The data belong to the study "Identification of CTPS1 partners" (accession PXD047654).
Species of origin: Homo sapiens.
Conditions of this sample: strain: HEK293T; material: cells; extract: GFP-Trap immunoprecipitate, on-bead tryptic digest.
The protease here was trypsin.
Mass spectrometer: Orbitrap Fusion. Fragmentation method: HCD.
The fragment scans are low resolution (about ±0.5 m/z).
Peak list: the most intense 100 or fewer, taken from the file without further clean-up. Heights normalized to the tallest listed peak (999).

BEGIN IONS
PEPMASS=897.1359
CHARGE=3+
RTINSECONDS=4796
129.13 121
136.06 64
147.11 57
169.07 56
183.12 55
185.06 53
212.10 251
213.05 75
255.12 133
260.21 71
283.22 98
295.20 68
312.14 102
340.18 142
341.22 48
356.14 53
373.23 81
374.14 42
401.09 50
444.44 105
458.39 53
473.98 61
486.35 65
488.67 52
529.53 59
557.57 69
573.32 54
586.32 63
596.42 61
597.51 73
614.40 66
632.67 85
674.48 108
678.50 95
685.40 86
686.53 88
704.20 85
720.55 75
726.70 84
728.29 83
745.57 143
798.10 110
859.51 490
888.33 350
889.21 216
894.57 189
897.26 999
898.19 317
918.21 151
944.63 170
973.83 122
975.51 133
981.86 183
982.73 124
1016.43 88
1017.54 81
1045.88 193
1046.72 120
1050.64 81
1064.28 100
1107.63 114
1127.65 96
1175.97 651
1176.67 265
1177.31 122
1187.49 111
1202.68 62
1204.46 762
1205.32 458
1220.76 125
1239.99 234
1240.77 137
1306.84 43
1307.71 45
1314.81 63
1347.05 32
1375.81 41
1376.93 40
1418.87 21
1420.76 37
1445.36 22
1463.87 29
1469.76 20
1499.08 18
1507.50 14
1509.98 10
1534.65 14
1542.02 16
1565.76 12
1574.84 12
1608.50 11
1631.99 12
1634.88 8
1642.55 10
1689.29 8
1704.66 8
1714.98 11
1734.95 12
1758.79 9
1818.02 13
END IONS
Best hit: GGPAGPYQQSQRLELYAQATEALLK - 0.99
PTMs: none; Formula: C119H189N33O38; Monoisotopic mass: 2688.3871 Da; Precursor mass error: -0.5 ppm; Matched intensity: 40%; Bond coverage: 16 of 24; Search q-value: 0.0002; Protein: Nondiscriminating glutamyl-tRNA synthetase EARS2, mitochondrial (EARS2, Q5JPH6); Location: 109-133; Precursor neutral mass: 2688.386 Da; Order not shown by the fragments: P6-Y7, Q9-R12, L13-E14, A17-Q18, A22-L23
Fragment annotation: y1 +K = 147.11; y2 +L = 260.21; y4 +AL = 444.44; y5 +E = 573.32; y6 +T = 674.48; y7 +A = 745.57; y9 +AQ = 944.63; y10 +Y = 1107.63; y11 +L = 1220.76; y17++ = 981.86; y18++ +Q = 1045.88; y20++ +PY = 1175.97; y21++ +G = 1204.46; y22++ +A = 1239.99; y23+++ +P = 859.51; b3 +GGP = 212.10; b4 +A = 283.22; b5 +G = 340.18; b8 +PYQ = 728.29; b12++ = 614.40; b14 +LE = 1469.76; y1-H2O = 129.13; y11-H2O = 1202.68; y24-H2O++ = 1307.71; y3 or y7++ = 373.23; Y immonium = 136.06